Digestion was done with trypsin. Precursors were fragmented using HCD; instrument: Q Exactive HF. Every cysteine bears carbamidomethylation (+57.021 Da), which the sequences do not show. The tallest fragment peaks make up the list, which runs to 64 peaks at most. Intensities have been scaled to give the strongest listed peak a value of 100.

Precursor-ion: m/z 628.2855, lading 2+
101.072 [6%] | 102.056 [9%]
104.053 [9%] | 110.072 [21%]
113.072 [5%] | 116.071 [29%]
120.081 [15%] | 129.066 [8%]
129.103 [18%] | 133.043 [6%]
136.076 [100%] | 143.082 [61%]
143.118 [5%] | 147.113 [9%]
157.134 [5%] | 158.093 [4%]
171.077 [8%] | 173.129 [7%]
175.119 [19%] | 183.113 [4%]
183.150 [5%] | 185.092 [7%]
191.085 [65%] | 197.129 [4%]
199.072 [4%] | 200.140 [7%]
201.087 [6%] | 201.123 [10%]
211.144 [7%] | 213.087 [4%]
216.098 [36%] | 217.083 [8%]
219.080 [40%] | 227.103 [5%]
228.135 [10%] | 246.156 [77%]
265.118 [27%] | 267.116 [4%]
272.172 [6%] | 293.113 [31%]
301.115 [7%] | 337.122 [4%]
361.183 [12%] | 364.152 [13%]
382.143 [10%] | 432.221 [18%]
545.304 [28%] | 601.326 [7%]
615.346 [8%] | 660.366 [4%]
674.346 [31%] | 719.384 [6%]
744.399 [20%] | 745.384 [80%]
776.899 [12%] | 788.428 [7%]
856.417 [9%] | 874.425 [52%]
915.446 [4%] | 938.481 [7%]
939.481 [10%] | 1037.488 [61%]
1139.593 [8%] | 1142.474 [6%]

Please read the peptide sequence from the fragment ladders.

The precursor's neutral mass is 1254.556 Da, given m/z 628.2855 and charge 2+.

With water plus a proton (19.018) as the starting point, the y ladder from the C-terminus reads:
y1 175.119: +156.101 = R
y2 246.156: +71.037 = A
y3 361.183: +115.027 = D
y4 432.221: +71.038 = A
y5 545.304: +113.083 = L/I
y6 674.346: +129.042 = E
y7 745.384: +71.038 = A
y8 874.425: +129.041 = E
y9 1037.488: +163.063 = Y
Last y -> MH+ (whole peptide): 218.08 = a gap (could be A + M(+15.99), or M + S, in either order)

Here is the b series, read from the N-terminus and starting from a proton (1.007):
b2 219.080: +218.073 = a gap (could be A + M(+15.99), or M + S, in either order)
b3 382.143: +163.063 = Y

Combined: {218.073}YEAELADAR. These steps give only the mass of each gap. Mass does not tell L from I, so L stands for either.

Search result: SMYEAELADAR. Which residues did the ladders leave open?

218.073 Da is SM, whose residues add up to 218.073.
Peptide mass: 1254.555 Da (calculated).

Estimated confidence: firm
Fragment annotation:
175.119  y1 +R
246.156  y2 +A
361.183  y3 +D
432.221  y4 +A
545.304  y5 +L
674.346  y6 +E
745.384  y7 +A
874.425  y8 +E
1037.488  y9 +Y
219.080  b2 +SM
382.143  b3 +Y
158.093  y1-17
856.417  y8-18
191.085  a2
201.087  EA internal
265.118  YE-28 internal
293.113  YE internal
364.152  YEA internal
102.056  Imm-E
104.053  Imm-M
136.076  Imm-Y